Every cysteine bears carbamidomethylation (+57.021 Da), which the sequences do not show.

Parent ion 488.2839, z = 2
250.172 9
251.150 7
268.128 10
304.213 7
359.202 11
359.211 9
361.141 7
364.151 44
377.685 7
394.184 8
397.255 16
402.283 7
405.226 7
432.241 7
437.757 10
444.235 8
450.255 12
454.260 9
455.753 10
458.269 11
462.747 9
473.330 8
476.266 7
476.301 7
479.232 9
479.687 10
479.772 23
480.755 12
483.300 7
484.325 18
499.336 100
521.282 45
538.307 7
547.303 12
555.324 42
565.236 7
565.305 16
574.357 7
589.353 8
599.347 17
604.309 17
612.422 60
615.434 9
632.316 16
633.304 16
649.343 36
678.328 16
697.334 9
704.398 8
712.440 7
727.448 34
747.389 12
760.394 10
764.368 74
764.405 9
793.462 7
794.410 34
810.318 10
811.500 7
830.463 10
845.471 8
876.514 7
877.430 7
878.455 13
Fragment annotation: 402.283 -> y3, 499.336 -> y4, 250.172 -> y4(2+), 612.422 -> y5, 727.448 -> y6, 437.757 -> y7(2+), 364.151 -> b3, 479.772 -> prec-17(2+)
Putative peptide: TFDLPVRK
How sure: 0.99
PTMs: none
Elemental formula: C45H74N12O12
Mass error: -1.7 ppm
Share of listed intensity explained: 28%
Bond coverage: 5 of 7
Protein match: Citrate synthase (gltA, Q57CZ1)

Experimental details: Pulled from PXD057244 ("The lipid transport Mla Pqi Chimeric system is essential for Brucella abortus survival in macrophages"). The sample comes from Brucella abortus. The study characterises Mpc, a lipid transport complex with homology to the Mla and Pqi systems, in Brucella abortus, looking at its roles in envelope stress tolerance, macrophage survival and outer membrane vesicle lipid composition. This proteomics dataset is a Strep-tag pull-down of MpcA from a strain carrying chromosomal MpcA-StrepTag, used to identify its interaction partners. The sample: material: cell lysate; extract: Strep-tag affinity pull-down of MpcA (MagStrep XT beads). The digesting enzyme was trypsin. Which instrument? timsTOF Pro.